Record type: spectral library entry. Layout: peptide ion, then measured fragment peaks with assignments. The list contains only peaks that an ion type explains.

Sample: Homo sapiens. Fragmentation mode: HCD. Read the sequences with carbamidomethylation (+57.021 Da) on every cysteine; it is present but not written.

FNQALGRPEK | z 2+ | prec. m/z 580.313
120.081 ... 549 <immonium F>; 129.102 ... 161 <y1-H2O>;
130.086 ... 61 <y1-NH3>; 147.112 ... 56 <y1>;
200.101 ... 30 <int(QA)>; 234.123 ... 55 <a2>;
243.108 ... 169 <int(NQ)>; 245.091 ... 168 <b2-NH3>;
262.119 ... 385 <b2>; 314.143 ... 33 <int(NQA)>;
362.182 ... 35 <a3>; 373.151 ... 145 <b3-NH3>;
373.208 ... 184 <y3>; 390.177 ... 224 <b3>;
440.752 ... 220 <y8-H2O++>; 441.247 ... 440 <y8-NH3++>;
444.188 ... 33 <b4-NH3>; 449.757 ... 245 <y8++>;
461.212 ... 180 <b4>; 506.782 ... 275 <y9++>;
529.313 ... 42 <y4>; 571.803 ... 302 <precursor-NH3++>;
586.329 ... 725 <y5>; 699.413 ... 841 <y6>;
770.450 ... 999 <y7>; 787.423 ... 80 <b7>;
898.508 ... 617 <y8>; 1013.516 ... 76 <b9>
Chance of being right: 0.99

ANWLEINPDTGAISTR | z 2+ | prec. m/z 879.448
159.092 ... 589 <immonium W>; 173.129 ... 27 <int(IS-CO)>;
175.119 ... 173 <y1>; 183.113 ... 24 <int(IS-H2O)>;
185.130 ... 24 <int(AI)>; 186.088 ... 151 <b2>;
201.124 ... 48 <int(IS)>; 215.139 ... 61 <int(LE-CO)>;
242.150 ... 27 <int(GAI)>; 243.135 ... 82 <int(LE)>;
301.130 ... 67 <int(NW)>; 344.172 ... 24 <a3>;
354.158 ... 29 <b3-H2O>; 355.139 ... 65 <b3-NH3>;
363.199 ... 147 <y3>; 372.168 ... 566 <b3>;
414.213 ... 55 <int(NWL)>; 429.214 ... 99 <int(WLE)>;
457.255 ... 50 <a4>; 468.229 ... 101 <b4-NH3>;
476.283 ... 79 <y4>; 485.252 ... 107 <b4>;
543.259 ... 31 <int(NWLE)>; 586.296 ... 63 <a5>;
597.268 ... 107 <b5-NH3>; 604.345 ... 90 <y6>;
614.295 ... 209 <b5>; 705.391 ... 265 <y7>;
727.378 ... 59 <b6>; 778.391 ... 28 <y14-NH3++>;
820.420 ... 51 <y8>; 841.433 ... 23 <b7>;
870.441 ... 145 <precursor-H2O++>; 917.472 ... 999 <y9>;
1014.482 ... 65 <y10-NH3>; 1031.518 ... 651 <y10>;
1053.511 ... 24 <b9>; 1144.600 ... 383 <y11>;
1273.643 ... 354 <y12>; 1386.717 ... 110 <y13>
Chance of being right: 0.99

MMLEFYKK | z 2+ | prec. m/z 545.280
120.081 ... 28 <immonium F>; 129.102 ... 860 <y1-H2O>;
130.086 ... 114 <y1-NH3>; 136.076 ... 34 <immonium Y>;
147.113 ... 158 <y1>; 215.139 ... 26 <int(LE-CO)>;
217.137 ... 75 <int(ML-CO)>; 235.093 ... 969 <a2>;
243.134 ... 112 <int(LE)>; 245.132 ... 25 <int(ML)>;
257.199 ... 50 <y2-H2O>; 263.088 ... 596 <b2>;
275.208 ... 139 <y2>; 277.119 ... 20 <int(EF)>;
283.145 ... 21 <int(FY-CO)>; 292.166 ... 167 <int(YK)>;
311.141 ... 18 <int(FY)>; 374.175 ... 30 <int(MLE)>;
376.171 ... 139 <b3>; 390.204 ... 87 <int(LEF)>;
414.240 ... 28 <y6++>; 438.269 ... 117 <y3>;
439.232 ... 30 <int(FYK)>; 440.183 ... 56 <int(EFY)>;
553.267 ... 36 <int(LEFY)>; 585.341 ... 325 <y4>;
696.370 ... 32 <y5-H2O>; 714.384 ... 301 <y5>;
809.454 ... 27 <y6-H2O>; 827.466 ... 999 <y6>;
940.488 ... 26 <y7-H2O>; 958.507 ... 324 <y7>
Chance of being right: 0.90

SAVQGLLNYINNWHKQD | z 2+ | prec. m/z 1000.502
101.071 ... 477 <immonium Q>; 110.071 ... 108 <immonium H>;
131.081 ... 90 <a2>; 159.076 ... 728 <b2>;
186.087 ... 290 <int(QG)>; 228.134 ... 917 <int(VQ)>;
240.133 ... 135 <b3-H2O>; 244.092 ... 208 <y2-H2O>;
245.075 ... 131 <y2-NH3>; 258.145 ... 943 <b3>;
262.103 ... 310 <y2>; 266.161 ... 542 <int(HK)>;
285.155 ... 286 <int(VQG)>; 299.171 ... 574 <int(AVQ)>;
324.143 ... 96 <int(WH)>; 368.191 ... 83 <b4-H2O>;
386.203 ... 293 <b4>; 390.198 ... 951 <y3>;
412.254 ... 102 <int(QGLL)>; 425.213 ... 315 <b5-H2O>;
426.198 ... 145 <b5-NH3>; 443.224 ... 547 <b5>;
452.241 ... 85 <int(WHK)>; 527.255 ... 999 <y4>;
528.311 ... 310 <a6>; 538.293 ... 322 <b6-H2O>;
552.229 ... 74 <int(NNWH)>; 556.306 ... 602 <b6>;
651.380 ... 127 <b7-H2O>; 669.388 ... 80 <b7>;
713.330 ... 290 <y5>; 722.849 ... 88 <y11++>;
766.408 ... 95 <b8-NH3>; 807.895 ... 85 <y13++>;
808.396 ... 127 <y13++ M+1>; 810.347 ... 88 <y6-NH3>;
827.375 ... 279 <y6>; 862.932 ... 222 <y14-H2O++>;
863.414 ... 346 <y14-NH3++>; 871.922 ... 81 <y14++>;
912.948 ... 86 <y15-NH3++>; 921.471 ... 107 <y15++>;
924.387 ... 131 <y7-NH3>; 928.471 ... 74 <b9-H2O>;
929.475 ... 117 <b9-NH3>; 941.420 ... 983 <y7>;
946.486 ... 296 <b9>; 991.496 ... 74 <precursor-H2O++>;
991.988 ... 236 <precursor-NH3++>; 1054.509 ... 646 <y8>;
1217.569 ... 583 <y9>; 1314.569 ... 372 <y10-NH3>;
1331.607 ... 898 <y10>; 1427.649 ... 261 <y11-NH3>;
1444.697 ... 894 <y11>; 1557.772 ... 202 <y12>;
1610.777 ... 84 <b14>; 1614.798 ... 658 <y13>
Chance of being right: 0.99

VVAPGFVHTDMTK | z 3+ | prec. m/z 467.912
104.054 ... 61 <immonium M>; 110.072 ... 231 <immonium H>;
120.081 ... 552 <immonium F>; 129.103 ... 999 <y1-H2O>;
130.087 ... 626 <y1-NH3>; 147.113 ... 937 <y1>;
171.149 ... 851 <a2>; 199.144 ... 426 <b2>;
226.119 ... 62 <int(APG)>; 248.160 ... 122 <y2>;
302.149 ... 189 <int(PGF)>; 378.188 ... 70 <y10+++>;
379.202 ... 85 <y3>; 401.218 ... 65 <int(PGFV)>;
489.743 ... 60 <y8++>; 566.777 ... 550 <y10++>;
595.274 ... 135 <y5>; 670.387 ... 63 <b7>;
732.334 ... 245 <y6>; 831.403 ... 145 <y7>;
978.466 ... 70 <y8>; 1035.497 ... 194 <y9>
Chance of being right: 0.99